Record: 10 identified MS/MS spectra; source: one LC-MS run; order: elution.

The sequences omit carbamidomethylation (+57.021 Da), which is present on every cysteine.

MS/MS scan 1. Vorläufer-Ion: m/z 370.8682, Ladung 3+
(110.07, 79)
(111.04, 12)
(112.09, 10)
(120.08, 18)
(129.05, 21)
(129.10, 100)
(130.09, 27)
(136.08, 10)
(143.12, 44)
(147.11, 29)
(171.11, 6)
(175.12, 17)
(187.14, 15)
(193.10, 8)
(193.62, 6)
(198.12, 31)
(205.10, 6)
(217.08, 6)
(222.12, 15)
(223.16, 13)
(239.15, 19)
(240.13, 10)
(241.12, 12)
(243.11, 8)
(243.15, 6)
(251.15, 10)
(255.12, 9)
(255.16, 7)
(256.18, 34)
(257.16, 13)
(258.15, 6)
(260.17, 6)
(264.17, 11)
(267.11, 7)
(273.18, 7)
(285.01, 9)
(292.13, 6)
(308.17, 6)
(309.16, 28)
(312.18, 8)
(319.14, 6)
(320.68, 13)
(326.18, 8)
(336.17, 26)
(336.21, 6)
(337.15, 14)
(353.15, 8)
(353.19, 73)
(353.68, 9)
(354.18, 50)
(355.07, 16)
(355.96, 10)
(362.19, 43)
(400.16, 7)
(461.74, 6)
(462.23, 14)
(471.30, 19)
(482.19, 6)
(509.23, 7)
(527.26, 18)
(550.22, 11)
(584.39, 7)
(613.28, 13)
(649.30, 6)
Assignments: 129.10 is y1-18, 110.07 is imm. H, 143.12 is a2, 362.19 is y6-18^2, 147.11 is y1, 130.09 is y1-17, 462.23 is y8-17^2, 320.68 is y5^2, 257.16 is y2-18, 258.15 is y2-17, 461.74 is y8-18^2, 171.11 is b2
Peptide candidates: {"AVQATHEVQK": "90%"}
Bonds covered: 3 of 9

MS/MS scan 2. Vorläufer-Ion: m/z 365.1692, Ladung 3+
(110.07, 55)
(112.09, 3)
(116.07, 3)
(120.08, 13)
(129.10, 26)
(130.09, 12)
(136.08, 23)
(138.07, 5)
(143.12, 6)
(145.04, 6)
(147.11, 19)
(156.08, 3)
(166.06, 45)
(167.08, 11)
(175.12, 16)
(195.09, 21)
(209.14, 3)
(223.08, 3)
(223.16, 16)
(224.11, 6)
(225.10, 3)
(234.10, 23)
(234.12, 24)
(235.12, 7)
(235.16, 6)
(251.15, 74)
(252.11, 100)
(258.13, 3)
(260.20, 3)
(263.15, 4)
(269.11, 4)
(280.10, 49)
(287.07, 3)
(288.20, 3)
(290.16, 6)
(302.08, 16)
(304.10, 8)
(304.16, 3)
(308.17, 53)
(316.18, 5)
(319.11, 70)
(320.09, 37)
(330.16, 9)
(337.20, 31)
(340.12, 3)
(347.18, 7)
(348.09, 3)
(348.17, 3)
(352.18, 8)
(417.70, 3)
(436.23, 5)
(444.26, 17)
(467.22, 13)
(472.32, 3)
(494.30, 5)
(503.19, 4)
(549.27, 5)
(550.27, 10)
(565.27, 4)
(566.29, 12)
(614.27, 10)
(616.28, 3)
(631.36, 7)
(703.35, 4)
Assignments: 110.07 is imm. H, 136.08 is imm. Y, 175.12 is y1, 467.22 is y3, 566.29 is y4, 352.18 is y5^2, 549.27 is y4-17, 703.35 is y5, 112.09 is imm. R-17, 417.70 is y6^2, 304.16 is y2
Peptide candidates: {"QMMHVYER": "90%"}
Bonds covered: 6 of 7

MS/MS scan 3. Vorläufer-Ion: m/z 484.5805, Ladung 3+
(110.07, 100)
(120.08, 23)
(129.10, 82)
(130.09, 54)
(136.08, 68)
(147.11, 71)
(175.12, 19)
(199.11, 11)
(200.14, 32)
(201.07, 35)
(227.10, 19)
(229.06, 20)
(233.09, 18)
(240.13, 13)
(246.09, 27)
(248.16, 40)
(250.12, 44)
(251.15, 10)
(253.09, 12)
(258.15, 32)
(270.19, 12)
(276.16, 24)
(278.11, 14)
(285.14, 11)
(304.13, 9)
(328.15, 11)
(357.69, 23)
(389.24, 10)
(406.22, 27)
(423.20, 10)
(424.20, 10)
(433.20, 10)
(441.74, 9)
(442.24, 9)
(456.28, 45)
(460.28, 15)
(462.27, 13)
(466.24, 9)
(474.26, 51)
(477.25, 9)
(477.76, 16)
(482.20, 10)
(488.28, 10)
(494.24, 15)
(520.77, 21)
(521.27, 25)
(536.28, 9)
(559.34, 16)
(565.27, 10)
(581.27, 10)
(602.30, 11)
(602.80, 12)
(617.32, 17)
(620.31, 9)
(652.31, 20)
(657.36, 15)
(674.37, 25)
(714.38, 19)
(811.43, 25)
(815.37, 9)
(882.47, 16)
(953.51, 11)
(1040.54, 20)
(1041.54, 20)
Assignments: 110.07 is imm. H, 129.10 is y1-18, 147.11 is y1, 130.09 is y1-17, 474.26 is y4, 248.16 is y2, 200.14 is a2, 120.08 is imm. F, 328.15 is int(PET), 433.20 is b7^2, 424.20 is b7-18^2
Peptide candidates: {"NLHFHDTIPETK": "90%"}
Bonds covered: 4 of 11
Probable second peptide in the scan: MNYSAAHDVALEK (3+, m/z 483.57): 246.09 is b2, 276.16 is y2, 389.24 is y3, 460.28 is y4, 559.34 is y5, 674.37 is y6, 811.43 is y7, 882.47 is y8, 953.51 is y9, 1040.54 is y10

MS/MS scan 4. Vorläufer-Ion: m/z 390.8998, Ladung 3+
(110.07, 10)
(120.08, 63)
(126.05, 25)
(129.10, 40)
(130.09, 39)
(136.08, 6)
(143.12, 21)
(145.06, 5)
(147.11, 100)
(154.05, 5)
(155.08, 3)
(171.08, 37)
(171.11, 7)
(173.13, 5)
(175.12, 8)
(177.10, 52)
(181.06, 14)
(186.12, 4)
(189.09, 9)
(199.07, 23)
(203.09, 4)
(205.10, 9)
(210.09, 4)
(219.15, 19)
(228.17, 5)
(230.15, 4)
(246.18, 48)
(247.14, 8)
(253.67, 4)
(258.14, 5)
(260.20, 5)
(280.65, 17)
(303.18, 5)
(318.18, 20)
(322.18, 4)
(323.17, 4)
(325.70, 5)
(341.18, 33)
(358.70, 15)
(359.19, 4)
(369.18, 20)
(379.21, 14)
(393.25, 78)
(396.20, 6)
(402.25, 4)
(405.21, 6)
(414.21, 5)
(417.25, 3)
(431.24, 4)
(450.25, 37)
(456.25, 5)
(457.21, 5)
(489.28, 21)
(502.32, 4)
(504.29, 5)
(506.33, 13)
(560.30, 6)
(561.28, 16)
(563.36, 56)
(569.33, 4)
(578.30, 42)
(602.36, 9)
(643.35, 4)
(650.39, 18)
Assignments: 341.18 is b3-18, 489.28 is y4, 602.36 is y5, 175.12 is y1, 456.25 is b4, 402.25 is y3, 230.15 is b2, 569.33 is b5, 359.19 is b3
Peptide candidates: {"TKEPLLSNIR": "90%"}
Bonds covered: 7 of 9

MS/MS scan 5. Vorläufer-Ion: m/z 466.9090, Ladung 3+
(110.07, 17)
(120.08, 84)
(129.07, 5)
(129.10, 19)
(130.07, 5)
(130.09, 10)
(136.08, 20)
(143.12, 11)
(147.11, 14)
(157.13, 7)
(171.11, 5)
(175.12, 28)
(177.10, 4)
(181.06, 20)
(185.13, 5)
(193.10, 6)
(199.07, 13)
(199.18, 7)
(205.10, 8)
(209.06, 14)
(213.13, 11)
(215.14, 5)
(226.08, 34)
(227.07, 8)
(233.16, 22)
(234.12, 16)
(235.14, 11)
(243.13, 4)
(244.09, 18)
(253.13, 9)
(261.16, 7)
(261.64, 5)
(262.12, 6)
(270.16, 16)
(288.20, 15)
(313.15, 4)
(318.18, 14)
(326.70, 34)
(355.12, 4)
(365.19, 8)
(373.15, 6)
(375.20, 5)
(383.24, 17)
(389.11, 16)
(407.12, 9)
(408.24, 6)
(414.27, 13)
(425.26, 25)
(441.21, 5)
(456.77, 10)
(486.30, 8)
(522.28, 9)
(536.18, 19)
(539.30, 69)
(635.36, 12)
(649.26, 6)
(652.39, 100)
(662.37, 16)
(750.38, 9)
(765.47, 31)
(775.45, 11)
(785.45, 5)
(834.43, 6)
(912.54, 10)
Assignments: 652.39 is y5, 120.08 is imm. F, 539.30 is y4, 326.70 is y5^2, 226.08 is b2-18, 765.47 is y6, 175.12 is y1, 425.26 is y3, 233.16 is int(FI-28), 244.09 is b2, 110.07 is imm. H, 383.24 is y6^2, 234.12 is int(NF-28), 270.16 is y4^2, 288.20 is y2, 318.18 is y5-17^2, 635.36 is y5-17, 213.13 is y3^2, 912.54 is y7, 456.77 is y7^2, 522.28 is y4-17, 227.07 is b2-17, 365.19 is int(LNH), 261.16 is int(FI), 408.24 is y3-17, 262.12 is int(NF), 261.64 is y4-17^2, 375.20 is int(NFI), 355.12 is b3-18
Peptide candidates: {"ENENFILNHLR": "99%"}
Bonds covered: 8 of 10; Species: Dehalobacter restrictus

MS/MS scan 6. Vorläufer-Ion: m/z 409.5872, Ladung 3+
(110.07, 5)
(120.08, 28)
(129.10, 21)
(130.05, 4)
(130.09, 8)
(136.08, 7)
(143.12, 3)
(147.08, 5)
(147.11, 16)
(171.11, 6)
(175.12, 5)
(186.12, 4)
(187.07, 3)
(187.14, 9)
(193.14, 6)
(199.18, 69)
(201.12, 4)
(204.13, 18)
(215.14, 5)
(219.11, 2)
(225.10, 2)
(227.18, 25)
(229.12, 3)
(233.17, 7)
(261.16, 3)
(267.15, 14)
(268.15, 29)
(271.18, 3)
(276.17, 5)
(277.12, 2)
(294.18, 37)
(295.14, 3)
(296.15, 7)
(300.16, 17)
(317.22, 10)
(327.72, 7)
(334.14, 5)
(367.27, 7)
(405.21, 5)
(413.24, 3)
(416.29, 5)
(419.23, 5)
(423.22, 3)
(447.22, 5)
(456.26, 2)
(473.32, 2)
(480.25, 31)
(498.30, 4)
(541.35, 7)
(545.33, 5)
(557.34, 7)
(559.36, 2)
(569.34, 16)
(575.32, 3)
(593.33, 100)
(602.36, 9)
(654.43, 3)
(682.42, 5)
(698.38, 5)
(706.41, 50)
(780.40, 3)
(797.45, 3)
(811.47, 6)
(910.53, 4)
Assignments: 199.18 is a2, 227.18 is b2, 129.10 is y1-18, 204.13 is y2, 300.16 is int(DAL), 147.11 is y1, 569.34 is b5, 317.22 is y3, 130.09 is y1-17, 557.34 is y10^2, 541.35 is a5, 811.47 is b7, 545.33 is y5, 682.42 is b6, 276.17 is b5-18^2, 416.29 is y4, 498.30 is b4, 186.12 is y2-18, 910.53 is b8, 654.43 is a6, 413.24 is int(ALEV), 456.26 is int(LRDA)
Peptide candidates: {"ILRDALEVLGK": "99%"}
Bonds covered: 9 of 10

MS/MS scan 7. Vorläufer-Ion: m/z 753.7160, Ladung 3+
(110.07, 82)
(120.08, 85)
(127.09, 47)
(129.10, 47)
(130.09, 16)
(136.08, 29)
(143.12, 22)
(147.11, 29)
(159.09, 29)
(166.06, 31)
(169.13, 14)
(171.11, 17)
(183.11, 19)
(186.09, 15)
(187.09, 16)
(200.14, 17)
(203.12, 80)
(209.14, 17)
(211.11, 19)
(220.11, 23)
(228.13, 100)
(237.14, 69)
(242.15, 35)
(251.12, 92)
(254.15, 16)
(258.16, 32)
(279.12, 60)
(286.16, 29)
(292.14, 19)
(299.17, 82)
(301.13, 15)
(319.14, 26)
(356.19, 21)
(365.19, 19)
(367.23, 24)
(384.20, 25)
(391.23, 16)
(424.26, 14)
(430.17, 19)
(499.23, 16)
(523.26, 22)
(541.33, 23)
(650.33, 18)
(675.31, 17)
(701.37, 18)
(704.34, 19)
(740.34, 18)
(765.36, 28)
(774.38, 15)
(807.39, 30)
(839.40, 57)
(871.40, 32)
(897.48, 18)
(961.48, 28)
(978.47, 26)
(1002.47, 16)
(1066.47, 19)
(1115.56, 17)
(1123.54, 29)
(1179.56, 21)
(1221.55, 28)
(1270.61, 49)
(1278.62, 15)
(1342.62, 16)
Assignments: 228.13 is b2, 299.17 is b3, 110.07 is imm. H, 839.40 is y15^2, 129.10 is y1-18, 242.15 is int(ALG), 807.39 is y15-64^2, 147.11 is y1, 136.08 is imm. Y, 523.26 is y5, 356.19 is int(NALG), 1179.56 is y11, 211.11 is b2-17, 1066.47 is y10, 740.34 is y13^2, 200.14 is a2, 1115.56 is y11-64, 499.23 is int(PTHY), 1002.47 is y10-64, 130.09 is y1-17, 1342.62 is y12, 1278.62 is y12-64
Peptide candidates: {"INALGIPTHYIDADLEAGTM(+15.99)K": "90%"}
Bonds covered: 9 of 20
Probable second peptide in the scan: FMIQPGHIESCPVDWVM(+15.99)AK (3+, m/z 754.36): 279.12 is b2, 365.19 is y3, 650.33 is y5, 765.36 is y6, 961.48 is y8

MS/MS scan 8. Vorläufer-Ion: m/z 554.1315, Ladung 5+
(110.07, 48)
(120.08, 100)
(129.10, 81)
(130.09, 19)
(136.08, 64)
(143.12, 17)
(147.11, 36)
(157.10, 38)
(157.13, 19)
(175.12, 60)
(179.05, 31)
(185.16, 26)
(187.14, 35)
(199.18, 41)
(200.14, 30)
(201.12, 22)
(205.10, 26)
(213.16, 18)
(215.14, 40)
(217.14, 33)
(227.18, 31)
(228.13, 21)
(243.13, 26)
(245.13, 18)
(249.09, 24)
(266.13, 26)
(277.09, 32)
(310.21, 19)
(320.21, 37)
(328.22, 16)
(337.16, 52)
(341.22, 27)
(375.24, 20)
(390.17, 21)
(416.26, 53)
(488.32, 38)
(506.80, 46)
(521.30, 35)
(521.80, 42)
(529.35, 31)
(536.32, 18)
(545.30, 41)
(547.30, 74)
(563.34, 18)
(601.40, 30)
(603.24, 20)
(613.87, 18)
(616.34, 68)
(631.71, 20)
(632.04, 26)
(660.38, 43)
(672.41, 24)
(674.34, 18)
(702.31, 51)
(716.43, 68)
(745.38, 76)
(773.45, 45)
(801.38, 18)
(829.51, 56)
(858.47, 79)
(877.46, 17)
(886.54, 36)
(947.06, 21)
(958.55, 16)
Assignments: 129.10 is y1-18, 547.30 is b5, 337.16 is b3, 110.07 is imm. H, 660.38 is b6, 886.54 is y8, 147.11 is y1, 632.04 is y17^3 13C, 266.13 is b2, 672.41 is y6, 947.06 is y17^2, 631.71 is y17^3, 130.09 is y1-17
Peptide candidates: {"HQAPILLTPSQKLPDKILTGIQNLK": "90%"}
Bonds covered: 8 of 24

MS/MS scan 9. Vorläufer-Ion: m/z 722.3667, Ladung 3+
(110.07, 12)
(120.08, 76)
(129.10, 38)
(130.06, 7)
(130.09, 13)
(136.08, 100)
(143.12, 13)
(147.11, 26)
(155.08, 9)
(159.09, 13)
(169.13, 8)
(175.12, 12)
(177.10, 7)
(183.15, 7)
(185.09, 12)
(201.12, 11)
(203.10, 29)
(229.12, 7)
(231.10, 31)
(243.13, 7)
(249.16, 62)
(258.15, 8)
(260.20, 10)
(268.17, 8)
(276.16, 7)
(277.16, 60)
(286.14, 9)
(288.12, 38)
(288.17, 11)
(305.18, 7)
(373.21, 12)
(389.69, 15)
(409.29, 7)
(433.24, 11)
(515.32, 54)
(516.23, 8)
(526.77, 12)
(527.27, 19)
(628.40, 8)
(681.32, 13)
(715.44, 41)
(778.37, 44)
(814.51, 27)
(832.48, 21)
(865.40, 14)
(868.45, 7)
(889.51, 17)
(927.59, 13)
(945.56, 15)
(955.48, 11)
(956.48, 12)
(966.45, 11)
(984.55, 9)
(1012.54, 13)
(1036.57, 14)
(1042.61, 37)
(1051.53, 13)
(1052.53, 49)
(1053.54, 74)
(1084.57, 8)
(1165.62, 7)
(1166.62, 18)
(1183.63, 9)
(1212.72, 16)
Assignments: 136.08 is imm. Y, 120.08 is imm. F, 778.37 is y7, 129.10 is y1-18, 147.11 is y1, 889.51 is b7, 389.69 is y7^2, 865.40 is y8, 1036.57 is b8, 130.09 is y1-17, 681.32 is y6, 966.45 is y9, 286.14 is int(TSP), 258.15 is y2-18, 276.16 is y2
Peptide candidates: {"KLEYLLEFYTSPGFSNEK": "90%"}
Bonds covered: 8 of 17

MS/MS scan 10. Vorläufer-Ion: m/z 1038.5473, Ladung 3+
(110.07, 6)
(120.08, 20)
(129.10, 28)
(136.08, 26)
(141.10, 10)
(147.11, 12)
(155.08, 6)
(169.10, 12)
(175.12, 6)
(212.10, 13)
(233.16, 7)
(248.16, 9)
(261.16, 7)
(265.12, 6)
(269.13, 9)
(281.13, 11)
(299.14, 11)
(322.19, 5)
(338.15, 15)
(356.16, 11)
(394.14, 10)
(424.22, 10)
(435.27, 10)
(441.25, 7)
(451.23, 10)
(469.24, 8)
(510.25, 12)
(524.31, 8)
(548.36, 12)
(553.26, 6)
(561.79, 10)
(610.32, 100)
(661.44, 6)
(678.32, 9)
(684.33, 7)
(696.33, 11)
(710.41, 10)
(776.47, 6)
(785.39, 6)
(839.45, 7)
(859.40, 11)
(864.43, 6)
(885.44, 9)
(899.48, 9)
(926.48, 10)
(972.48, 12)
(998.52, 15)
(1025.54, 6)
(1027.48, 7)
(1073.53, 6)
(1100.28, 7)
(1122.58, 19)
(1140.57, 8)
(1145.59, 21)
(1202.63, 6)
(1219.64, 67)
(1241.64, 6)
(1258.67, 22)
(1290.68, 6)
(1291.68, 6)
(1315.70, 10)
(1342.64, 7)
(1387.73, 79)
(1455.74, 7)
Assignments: 610.32 is y10^2, 1387.73 is y12, 1219.64 is y10, 129.10 is y1-18, 136.08 is imm. Y, 1258.67 is b10, 1145.59 is b9, 120.08 is imm. F, 1122.58 is y9, 998.52 is b8, 212.10 is int(PN), 169.10 is int(PA), 147.11 is y1, 281.13 is int(PNS-18), 356.16 is int(GPNS), 299.14 is int(PNS), 696.33 is int(PPWESV), 1315.70 is b11, 561.79 is y9^2, 710.41 is y6, 141.10 is int(PA-28), 269.13 is int(GPN), 885.44 is b7, 248.16 is y2, 678.32 is int(PAPPWE), 524.31 is y4, 261.16 is int(LF), 839.45 is y7, 233.16 is int(LF-28), 1291.68 is y11 13C, 155.08 is int(GP), 1290.68 is y11, 1241.64 is b10-17, 265.12 is int(YT), 1025.54 is y8
Peptide candidates: {"LKSEYTYLFIGPNSLPAPPWESVYLTK": "99%"}
Bonds covered: 15 of 26

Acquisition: enzyme=trypsin. The mass spectrometer used was Orbitrap Exploris 480, with HCD as the fragmentation method.